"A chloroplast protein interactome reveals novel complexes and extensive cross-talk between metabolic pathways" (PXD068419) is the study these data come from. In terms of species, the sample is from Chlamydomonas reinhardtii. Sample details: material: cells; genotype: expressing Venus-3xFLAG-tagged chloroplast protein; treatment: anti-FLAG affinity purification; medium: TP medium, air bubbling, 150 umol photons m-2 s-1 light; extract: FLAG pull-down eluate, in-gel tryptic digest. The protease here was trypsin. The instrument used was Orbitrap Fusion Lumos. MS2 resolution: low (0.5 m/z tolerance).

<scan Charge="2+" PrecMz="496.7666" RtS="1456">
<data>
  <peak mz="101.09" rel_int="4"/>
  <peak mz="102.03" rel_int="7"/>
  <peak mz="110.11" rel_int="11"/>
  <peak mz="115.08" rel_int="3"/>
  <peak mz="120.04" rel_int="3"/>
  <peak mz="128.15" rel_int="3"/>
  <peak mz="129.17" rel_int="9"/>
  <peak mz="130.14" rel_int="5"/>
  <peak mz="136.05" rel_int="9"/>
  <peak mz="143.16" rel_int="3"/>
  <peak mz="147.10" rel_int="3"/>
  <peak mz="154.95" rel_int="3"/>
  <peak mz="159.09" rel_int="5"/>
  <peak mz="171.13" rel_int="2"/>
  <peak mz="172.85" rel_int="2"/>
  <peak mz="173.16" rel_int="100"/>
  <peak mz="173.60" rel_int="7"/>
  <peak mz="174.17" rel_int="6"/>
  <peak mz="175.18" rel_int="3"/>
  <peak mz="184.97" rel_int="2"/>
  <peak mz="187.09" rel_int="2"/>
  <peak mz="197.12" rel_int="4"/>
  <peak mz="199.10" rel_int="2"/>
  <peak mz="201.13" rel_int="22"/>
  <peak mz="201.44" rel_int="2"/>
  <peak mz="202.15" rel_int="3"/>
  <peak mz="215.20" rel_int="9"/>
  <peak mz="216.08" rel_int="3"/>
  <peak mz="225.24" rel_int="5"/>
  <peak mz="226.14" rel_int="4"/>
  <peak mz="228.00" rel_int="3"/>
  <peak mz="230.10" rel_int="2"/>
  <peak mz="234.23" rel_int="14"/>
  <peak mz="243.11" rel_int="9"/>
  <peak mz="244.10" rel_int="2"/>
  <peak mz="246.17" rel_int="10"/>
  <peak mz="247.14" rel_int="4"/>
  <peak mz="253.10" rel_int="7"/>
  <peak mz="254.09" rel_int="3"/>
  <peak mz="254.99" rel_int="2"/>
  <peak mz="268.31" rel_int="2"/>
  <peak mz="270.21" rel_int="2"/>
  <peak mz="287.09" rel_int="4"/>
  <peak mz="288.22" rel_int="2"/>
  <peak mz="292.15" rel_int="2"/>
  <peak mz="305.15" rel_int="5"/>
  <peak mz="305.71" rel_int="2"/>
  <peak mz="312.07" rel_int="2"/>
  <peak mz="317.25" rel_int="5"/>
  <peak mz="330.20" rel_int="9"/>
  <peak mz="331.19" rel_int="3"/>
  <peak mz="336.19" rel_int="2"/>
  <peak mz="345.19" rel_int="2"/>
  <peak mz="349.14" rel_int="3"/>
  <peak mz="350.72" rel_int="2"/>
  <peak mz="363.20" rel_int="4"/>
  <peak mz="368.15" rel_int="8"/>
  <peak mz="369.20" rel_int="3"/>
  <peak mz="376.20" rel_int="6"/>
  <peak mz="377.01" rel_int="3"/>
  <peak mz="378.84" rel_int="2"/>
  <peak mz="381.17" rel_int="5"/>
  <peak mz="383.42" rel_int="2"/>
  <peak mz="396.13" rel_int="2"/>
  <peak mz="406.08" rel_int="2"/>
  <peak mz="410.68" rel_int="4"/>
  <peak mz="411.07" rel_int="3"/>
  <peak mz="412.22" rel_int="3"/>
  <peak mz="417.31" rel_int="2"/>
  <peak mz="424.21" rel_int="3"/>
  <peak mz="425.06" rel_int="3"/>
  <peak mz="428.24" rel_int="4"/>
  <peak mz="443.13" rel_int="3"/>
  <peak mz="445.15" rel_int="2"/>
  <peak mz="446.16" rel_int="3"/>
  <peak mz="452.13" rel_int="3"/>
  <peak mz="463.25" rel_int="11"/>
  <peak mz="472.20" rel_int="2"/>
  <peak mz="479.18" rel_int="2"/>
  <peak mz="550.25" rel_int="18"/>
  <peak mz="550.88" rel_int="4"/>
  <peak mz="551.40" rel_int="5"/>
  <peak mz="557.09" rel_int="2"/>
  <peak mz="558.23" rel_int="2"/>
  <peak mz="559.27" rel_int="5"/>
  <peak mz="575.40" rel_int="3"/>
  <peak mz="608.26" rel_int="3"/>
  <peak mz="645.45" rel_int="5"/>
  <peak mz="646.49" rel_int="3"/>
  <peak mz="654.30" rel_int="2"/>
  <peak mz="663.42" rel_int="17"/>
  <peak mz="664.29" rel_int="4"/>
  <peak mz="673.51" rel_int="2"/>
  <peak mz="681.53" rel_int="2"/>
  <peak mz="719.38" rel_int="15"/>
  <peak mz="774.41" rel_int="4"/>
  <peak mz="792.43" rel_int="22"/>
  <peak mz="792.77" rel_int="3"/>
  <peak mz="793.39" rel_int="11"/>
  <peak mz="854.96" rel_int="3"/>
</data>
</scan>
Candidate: SLELSSAASK, almost certain
Formula: C41H73N11O17 | Calculated monoisotopic mass: 991.5186 Da | Backbone bonds with an ion: 8 of 9 | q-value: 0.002 | Protein: Lon N-terminal domain-containing protein (CHLRE_02g141550v5, A0A2K3E436) | Order not fixed by the main ion series: S1-L2
Assigned peaks: 129.17 y1-H2O | 147.10 y1 | 173.16 a2 | 201.13 b2 | 234.23 y2 | 305.15 y3 | 312.07 b3-H2O | 330.20 b3 | 376.20 y4 | 463.25 y5 | 550.25 y6 | 663.42 y7 | 664.29 y7+i | 774.41 y8-H2O | 792.43 y8